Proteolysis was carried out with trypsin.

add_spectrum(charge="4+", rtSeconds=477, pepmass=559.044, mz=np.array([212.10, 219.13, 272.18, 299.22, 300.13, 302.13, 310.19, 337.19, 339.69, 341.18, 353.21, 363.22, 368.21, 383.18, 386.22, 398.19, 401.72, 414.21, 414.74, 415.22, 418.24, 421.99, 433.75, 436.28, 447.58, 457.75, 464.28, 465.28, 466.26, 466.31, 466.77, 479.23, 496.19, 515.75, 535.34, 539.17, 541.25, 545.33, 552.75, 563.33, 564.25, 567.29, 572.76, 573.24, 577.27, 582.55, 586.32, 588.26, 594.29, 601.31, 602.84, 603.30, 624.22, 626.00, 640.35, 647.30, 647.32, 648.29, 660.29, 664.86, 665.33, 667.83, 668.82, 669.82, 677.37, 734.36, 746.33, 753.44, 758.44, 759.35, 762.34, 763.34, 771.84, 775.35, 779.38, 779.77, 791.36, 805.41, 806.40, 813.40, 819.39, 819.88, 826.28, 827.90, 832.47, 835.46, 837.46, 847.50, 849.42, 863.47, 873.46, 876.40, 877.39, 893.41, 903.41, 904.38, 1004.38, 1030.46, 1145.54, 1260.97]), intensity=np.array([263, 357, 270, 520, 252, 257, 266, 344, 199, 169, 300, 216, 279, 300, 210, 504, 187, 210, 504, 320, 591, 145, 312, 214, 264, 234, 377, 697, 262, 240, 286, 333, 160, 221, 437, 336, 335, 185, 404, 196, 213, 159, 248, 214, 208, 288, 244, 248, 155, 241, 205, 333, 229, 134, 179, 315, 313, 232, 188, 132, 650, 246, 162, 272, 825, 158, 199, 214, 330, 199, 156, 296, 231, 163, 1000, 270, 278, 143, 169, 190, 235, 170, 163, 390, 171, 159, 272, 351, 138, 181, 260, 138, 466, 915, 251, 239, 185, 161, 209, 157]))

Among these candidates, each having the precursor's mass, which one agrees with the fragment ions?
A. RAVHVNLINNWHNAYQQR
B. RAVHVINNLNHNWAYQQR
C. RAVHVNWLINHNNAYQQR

Option C. Matched b and y ions per candidate: 6 for A, 5 for B and 12 for C.

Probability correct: 0.99
Peak assignments: 779.38 is y6 | 893.41 is y7 | 677.37 is b6 | 665.33 is y5 | 299.22 is a3 | 535.34 is a5 | 464.28 is b4 | 310.19 is b3-NH3 | 447.58 is b11(3+) | 300.13 is int. NNA | 572.76 is y9(2+) | 515.75 is y8(2+) | 436.28 is a4 | 564.25 is y9-NH3(2+) | 414.21 is y3-NH3 | 577.27 is y4-NH3 | 563.33 is b5 | 545.33 is b9(2+) | 863.47 is b7 | 1030.46 is y8 | 762.34 is y6-NH3 | 594.29 is y4 | 876.40 is y7-NH3